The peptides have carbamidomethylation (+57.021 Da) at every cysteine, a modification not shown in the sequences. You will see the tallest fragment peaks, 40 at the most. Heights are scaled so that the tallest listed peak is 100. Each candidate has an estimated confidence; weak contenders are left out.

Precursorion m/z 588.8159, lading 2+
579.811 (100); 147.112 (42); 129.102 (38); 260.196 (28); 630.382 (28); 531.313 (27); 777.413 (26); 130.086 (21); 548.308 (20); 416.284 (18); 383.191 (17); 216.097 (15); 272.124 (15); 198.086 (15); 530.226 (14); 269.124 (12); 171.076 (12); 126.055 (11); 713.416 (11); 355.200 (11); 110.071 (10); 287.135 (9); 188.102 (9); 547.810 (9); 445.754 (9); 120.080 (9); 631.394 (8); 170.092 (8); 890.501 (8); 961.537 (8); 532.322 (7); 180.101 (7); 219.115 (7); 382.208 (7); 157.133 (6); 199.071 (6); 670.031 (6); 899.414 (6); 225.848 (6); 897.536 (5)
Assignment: QSALM[Oxidation]VN[Deamidated]GVLK
Certainty: confident, 99%
Close rivals: n/a
Molecular formula: C50H89N13O17S | Monoisotopic mass: 1175.6220 Da | Protein: SWI/SNF-related matrix-associated actin-dependent regulator of chromatin subfamily A member 4 (SMARCA4, P51532) | Residues: 745-755 | Organism: Homo sapiens | Precursor neutral mass: 1175.617 Da | Order not shown by the fragments: Q1-S2, G8-V9
Labelled peaks:
y1-H2O	129.10
y1-NH3	130.09
y1	147.11
a2	188.10
b2-H2O	198.09
b2-NH3	199.07
b2	216.10
y2	260.20
b3-H2O	269.12
internal VN[Deamidated]G	272.12
b3	287.14
b4-H2O	382.21
b4-NH3	383.19
y4	416.28
y8++	445.75
b5-NH3	530.23
y5	531.31
parent-H2O++	579.81
y6	630.38
y7-CH4SO	713.42
y7	777.41
y8	890.50
y9-CH4SO	897.54
y9	961.54

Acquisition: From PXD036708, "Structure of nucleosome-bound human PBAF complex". The sample under study is from Homo sapiens. PBAF (expressed in Expi293F cells) mixed 1:1 with acetylated nucleosome plus ADP-BeF3, cross-linked with DSS, acetone precipitated, reduced, alkylated, trypsin digested, C18 desalted; EASY-nLC, Q Exactive DDA, pLink2 analysis. Experimental condition: strain: Expi293F; material: purified recombinant PBAF complex bound to acetylated nucleosome; treatment: DSS cross-linking with ADP-BeF3. The digesting enzyme was trypsin. The fragmentation method was HCD, and the measurements were made on Q Exactive.